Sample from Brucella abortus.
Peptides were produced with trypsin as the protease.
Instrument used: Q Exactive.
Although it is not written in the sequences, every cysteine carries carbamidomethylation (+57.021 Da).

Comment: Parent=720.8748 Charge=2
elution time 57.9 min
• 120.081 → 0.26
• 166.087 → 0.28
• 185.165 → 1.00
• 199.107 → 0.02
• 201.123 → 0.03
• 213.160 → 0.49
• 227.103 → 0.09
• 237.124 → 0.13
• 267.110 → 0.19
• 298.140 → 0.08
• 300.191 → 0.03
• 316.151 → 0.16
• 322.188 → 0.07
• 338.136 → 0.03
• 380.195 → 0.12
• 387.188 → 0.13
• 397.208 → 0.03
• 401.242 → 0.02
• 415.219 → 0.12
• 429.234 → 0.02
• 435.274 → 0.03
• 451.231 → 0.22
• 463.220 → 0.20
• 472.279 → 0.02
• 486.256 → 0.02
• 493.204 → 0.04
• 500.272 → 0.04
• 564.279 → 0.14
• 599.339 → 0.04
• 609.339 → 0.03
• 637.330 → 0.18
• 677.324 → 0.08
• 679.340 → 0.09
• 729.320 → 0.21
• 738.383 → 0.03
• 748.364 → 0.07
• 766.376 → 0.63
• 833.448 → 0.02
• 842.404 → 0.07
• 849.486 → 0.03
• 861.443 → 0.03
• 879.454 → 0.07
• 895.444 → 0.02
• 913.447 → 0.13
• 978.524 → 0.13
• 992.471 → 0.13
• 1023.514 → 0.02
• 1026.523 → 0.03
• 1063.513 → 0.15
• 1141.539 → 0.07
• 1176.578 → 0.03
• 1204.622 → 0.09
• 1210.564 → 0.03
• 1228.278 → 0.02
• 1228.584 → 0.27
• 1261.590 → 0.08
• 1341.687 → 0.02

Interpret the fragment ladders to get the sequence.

The precursor sits at m/z 720.8748 with charge 2+, so the neutral mass is 1439.735 Da.

y series, C-terminal residue first, counted from water plus a proton (19.018):
y1 166.087: +147.069 = F
y2 237.124: +71.037 = A
y4 463.220: +226.096 = possibly E + P (order not shown)
y6 729.320: +266.100 = possibly E + H (order not shown)
y7 842.404: +113.084 = L/I
y8 913.447: +71.043 = A
y9 1026.523: +113.076 = L/I
y10 1141.539: +115.016 = D
y11 1228.584: +87.045 = S
y12 1341.687: +113.103 = L/I
The last y ion falls 99.06 short of MH+, which corresponds to V

Reading from the N-terminal end, the b series starts at a proton (1.007):
b2 213.160: +212.153 = possibly L/I + V (order not shown)
b3 300.191: +87.031 = S
b4 415.219: +115.028 = D
b6 599.339: +184.120 = possibly A + L/I (order not shown)
b8 849.486: +250.147 = possibly H + L/I (order not shown)
b9 978.524: +129.038 = E
b11 1204.622: +226.098 = possibly E + P (order not shown)
Last b -> MH+ - H2O (whole peptide): 218.11 = possibly A + F (order not shown)

Between the cleavages of b 849.486 and y 729.320, by the precursor mass: 137.06 = H

Partial sequence: VLSDLALHE(226.098 Da)AF. Each L may be isoleucine.

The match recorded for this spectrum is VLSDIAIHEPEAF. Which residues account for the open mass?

PE accounts for the 226.098 gap (calc. 226.095).
The whole peptide comes to 1439.730 Da, against 1439.735 measured.

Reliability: very strong, 99%
Annotation: [(166.087, "y1"), (237.124, "y2"), (463.220, "y4"), (729.320, "y6"), (842.404, "y7"), (913.447, "y8"), (1026.523, "y9"), (1141.539, "y10"), (1228.584, "y11"), (1341.687, "y12"), (213.160, "b2"), (300.191, "b3"), (415.219, "b4"), (599.339, "b6"), (849.486, "b8"), (978.524, "b9"), (1204.622, "b11"), (895.444, "y8-H2O"), (1210.564, "y11-H2O"), (397.208, "b4-H2O"), (185.165, "a2"), (199.107, "internal EP-CO"), (201.123, "internal LS"), (227.103, "internal EP"), (267.110, "internal HE"), (298.140, "internal PEA"), (316.151, "internal LSD"), (322.188, "internal AIH"), (380.195, "internal IHE"), (387.188, "internal SDIA"), (429.234, "internal LSDI"), (435.274, "internal IAIH"), (451.231, "internal AIHE"), (493.204, "internal HEPE"), (120.081, "F immonium")]